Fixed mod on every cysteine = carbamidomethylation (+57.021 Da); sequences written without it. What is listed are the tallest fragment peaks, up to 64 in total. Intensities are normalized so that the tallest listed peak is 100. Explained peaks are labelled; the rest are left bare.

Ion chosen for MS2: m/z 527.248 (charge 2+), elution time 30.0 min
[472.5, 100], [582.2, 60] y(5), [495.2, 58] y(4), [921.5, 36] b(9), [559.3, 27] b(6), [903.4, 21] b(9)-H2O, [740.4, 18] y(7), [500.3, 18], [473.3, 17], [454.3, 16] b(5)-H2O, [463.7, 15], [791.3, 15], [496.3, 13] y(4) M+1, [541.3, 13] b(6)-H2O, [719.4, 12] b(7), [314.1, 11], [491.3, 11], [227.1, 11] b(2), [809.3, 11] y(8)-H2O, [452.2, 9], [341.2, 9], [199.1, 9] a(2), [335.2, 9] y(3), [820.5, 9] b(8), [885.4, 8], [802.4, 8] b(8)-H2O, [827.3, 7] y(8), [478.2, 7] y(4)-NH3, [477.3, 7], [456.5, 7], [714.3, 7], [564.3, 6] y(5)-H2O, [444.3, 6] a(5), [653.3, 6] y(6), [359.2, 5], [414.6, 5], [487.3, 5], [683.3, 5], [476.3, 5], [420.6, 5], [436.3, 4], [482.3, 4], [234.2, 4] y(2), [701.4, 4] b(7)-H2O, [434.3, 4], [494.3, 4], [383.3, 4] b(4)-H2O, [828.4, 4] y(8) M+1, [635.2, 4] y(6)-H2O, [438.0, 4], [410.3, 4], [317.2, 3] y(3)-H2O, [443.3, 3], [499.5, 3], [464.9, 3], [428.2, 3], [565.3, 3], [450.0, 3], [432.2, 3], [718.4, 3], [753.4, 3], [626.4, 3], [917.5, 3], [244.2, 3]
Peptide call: ILSSASCTTN
How sure: 0.99
Formula: C41H72N12O18S | Calculated monoisotopic mass: 1052.4808 Da | Intensity explained: 55% | Bond coverage: 8 of 9 | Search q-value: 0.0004 | Source protein: Glyceraldehyde-3-phosphate dehydrogenase (gap, Q602B4) | Stretches of unproven order: none

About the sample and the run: Species in the dataset: Mesomycoplasma hyopneumoniae 232 and Mycoplasma feriruminatoris. Experimental condition: strain: 232; material: cells; medium: Hayflick medium without glucose with 0.5% sodium pyruvate; time: 48 h growth. The protease used was trypsin. Spectra were acquired by CID fragmentation; the instrument was LTQ Orbitrap Velos. Fragment m/z values are accurate only to about 0.5.